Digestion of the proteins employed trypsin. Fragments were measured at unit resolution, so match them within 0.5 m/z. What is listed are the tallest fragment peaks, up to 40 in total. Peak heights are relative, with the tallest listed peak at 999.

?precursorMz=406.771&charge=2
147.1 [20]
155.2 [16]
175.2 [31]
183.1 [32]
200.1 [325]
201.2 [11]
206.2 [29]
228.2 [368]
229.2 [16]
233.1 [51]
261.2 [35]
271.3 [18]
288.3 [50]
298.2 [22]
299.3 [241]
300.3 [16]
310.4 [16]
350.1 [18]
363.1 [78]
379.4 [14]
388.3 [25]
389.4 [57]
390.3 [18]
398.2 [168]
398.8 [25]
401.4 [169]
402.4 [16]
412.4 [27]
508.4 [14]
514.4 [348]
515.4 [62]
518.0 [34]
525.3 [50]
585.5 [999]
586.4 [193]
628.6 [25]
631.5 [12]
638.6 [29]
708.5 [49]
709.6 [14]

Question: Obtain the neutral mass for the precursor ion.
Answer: 811.527 Da. Working: subtract the proton mass 1.00728 from the m/z, then multiply by 2.

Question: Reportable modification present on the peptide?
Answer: No reportable modification.

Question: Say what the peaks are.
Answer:
- 585.5: y5
- 228.2: b2
- 514.4: y4
- 200.1: a2
- 299.3: b3
- 586.4: y5 13C
- 401.4: y3
- 398.2: parent-H2O(2+)
- 515.4: y4 13C
- 288.3: y2
- 525.3: b5
- 175.2: y1
- 638.6: b6
- 412.4: b4
- 402.4: y3 13C

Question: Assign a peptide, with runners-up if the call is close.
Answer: NLALLLR, probability 99%

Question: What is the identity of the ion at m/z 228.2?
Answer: The m/z 228.2 peak is b2, meaning the first 2 residues (NL), charge 1+.